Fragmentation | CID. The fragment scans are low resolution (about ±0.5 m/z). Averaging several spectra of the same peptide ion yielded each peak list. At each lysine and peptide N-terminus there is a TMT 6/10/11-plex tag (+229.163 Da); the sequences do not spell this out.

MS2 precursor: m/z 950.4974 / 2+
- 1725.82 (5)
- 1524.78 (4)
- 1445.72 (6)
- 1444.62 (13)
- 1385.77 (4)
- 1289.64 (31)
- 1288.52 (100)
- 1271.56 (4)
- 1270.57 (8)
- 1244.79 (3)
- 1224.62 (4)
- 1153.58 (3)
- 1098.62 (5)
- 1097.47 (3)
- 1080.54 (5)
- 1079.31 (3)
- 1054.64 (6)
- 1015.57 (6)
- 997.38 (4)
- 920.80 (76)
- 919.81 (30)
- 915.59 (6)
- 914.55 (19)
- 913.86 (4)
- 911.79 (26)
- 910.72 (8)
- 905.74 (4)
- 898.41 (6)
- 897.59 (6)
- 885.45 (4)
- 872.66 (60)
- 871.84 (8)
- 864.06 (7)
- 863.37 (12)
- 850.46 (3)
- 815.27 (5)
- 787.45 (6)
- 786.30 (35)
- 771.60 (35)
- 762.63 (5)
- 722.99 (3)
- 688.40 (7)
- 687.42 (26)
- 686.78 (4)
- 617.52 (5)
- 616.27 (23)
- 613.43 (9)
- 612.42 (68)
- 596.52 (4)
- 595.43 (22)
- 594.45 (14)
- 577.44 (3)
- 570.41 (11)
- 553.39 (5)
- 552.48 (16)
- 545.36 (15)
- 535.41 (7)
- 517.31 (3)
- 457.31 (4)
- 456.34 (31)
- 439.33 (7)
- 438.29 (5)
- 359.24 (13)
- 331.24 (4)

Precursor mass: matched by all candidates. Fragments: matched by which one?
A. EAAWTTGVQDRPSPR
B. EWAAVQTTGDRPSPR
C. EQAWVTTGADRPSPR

Answer: B
Ion matches (b and y): 11 for A, 17 for B and 10 for C.

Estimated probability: 99%
Fragment matches: a1 at 331.24; y3 or b1 at 359.24; y4-H2O at 438.29; y4-NH3 at 439.33; y4 at 456.34; y4 13C at 457.31; a2 at 517.31; b2 at 545.36; y5-H2O at 594.45; y5-NH3 at 595.43; y5-NH3 13C at 596.52; y5 at 612.42; y5 13C at 613.43; b3 at 616.27; b4 at 687.42; b4 13C at 688.40; y14^2 or b12^2 at 771.60; b5 at 786.30; b5 13C at 787.45; b14^2 at 863.37; y8 at 885.45; b6-NH3 at 897.59; b6 at 914.55; b6 13C at 915.59; b7 at 1015.57; y10-NH3 at 1097.47; b8-H2O at 1098.62; b10-H2O at 1270.57; b10 at 1288.52; b10 13C at 1289.64; b11 at 1444.62; b11 13C at 1445.72; b14 at 1725.82